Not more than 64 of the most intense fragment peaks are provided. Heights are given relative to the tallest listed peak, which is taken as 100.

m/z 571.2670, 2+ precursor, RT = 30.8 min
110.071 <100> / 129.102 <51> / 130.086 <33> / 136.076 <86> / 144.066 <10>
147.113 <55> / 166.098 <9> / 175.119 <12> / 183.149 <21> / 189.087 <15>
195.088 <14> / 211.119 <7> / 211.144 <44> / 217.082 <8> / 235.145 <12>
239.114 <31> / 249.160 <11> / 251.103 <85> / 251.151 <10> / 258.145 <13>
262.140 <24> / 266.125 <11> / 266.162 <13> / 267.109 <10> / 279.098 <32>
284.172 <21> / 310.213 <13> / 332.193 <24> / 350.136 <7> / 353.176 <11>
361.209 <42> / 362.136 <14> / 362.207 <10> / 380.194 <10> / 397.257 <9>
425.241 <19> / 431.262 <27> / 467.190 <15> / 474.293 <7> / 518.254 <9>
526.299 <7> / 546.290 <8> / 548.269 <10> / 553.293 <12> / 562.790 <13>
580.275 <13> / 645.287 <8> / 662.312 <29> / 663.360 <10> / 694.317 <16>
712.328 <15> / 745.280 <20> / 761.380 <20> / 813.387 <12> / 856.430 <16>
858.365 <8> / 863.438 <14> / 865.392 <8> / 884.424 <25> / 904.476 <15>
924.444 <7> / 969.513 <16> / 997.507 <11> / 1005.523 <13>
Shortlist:
1. DYAEHEIHK, 99%
Mods: none
Molecular formula: C50H72N14O17
Calculated monoisotopic mass: 1140.5200 Da
Mass error: -0.5 ppm
Share of listed intensity explained: 45%
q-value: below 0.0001
From protein: Sigma-70 region 2 (HMPREF0397_0658, D5RBS3)
Species: Fusobacterium nucleatum
Precursor neutral mass: 1140.519 Da
Order taken from the database: D1-Y2
Annotation: 110.071 is immonium H, 129.102 is y1-18, 130.086 is y1-17, 136.076 is immonium Y, 147.113 is y1, 251.103 is a2, 266.162 is y2-18, 279.098 is b2, 284.172 is y2, 350.136 is b3, 380.194 is int HEI, 397.257 is y3, 467.190 is int AEHE, 526.299 is y4, 663.360 is y5, 745.280 is b6, 858.365 is b7, 863.438 is y7
Probable co-eluting peptide: HTSGTIDVGQK [z=2] - 239.114 is b2, 332.193 is y3, 431.262 is y4, 546.290 is y5, 712.328 is b7, 904.476 is y9, 1005.523 is y10

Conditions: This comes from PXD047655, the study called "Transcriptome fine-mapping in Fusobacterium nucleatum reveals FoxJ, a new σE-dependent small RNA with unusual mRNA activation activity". Organism(s): Fusobacterium nucleatum subsp. nucleatum ATCC 23726. The sample: strain: ATCC 23726; material: cells; genome: NZ_CP028109.1. Enzyme used for proteolysis: trypsin. Instrument = Orbitrap Fusion; fragmentation = HCD.